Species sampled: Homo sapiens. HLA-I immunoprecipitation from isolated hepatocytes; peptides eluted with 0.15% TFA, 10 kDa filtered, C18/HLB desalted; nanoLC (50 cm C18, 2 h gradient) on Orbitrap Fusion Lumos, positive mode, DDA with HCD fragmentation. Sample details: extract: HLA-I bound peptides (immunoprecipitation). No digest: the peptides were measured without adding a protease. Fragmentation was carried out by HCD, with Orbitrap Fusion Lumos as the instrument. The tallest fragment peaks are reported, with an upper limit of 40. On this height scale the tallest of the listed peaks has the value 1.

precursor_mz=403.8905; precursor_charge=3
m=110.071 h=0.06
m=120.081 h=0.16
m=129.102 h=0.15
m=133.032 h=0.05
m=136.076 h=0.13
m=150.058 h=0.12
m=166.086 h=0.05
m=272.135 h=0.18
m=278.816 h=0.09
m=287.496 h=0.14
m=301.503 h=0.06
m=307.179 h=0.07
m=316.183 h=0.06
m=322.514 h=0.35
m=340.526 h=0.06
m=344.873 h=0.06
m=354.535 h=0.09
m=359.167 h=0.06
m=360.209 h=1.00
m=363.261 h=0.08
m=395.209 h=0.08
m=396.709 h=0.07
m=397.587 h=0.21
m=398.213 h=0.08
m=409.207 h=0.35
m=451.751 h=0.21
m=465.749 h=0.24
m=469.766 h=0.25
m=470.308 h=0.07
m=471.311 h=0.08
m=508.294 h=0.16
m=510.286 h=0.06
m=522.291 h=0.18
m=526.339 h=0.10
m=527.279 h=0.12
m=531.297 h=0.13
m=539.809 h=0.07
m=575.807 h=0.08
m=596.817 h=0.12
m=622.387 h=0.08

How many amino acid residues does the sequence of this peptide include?
Residue count: 9.

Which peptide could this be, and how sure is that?
RDSYRRILM (confidence 0.98)

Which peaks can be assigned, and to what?
409.21: b6-NH3++, 469.77: y7++, 465.75: b7-NH3++, 272.14: b2, 522.29: b8-NH3++, 136.08: imm(Y), 527.28: y8++, 150.06: y1, 398.21: precursor-NH3+++, 359.17: b3

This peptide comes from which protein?
cAMP-dependent protein kinase type I-beta regulatory subunit (PRKAR1B, P31321), residues 228 to 236; it is shared, with other genes numbering 1.

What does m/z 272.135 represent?
Peak at m/z 272.135, assigned b2: the first 2 residues (RD), charge 1+.

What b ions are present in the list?
b2 and b3.

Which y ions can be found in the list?
y1, y7 and y8.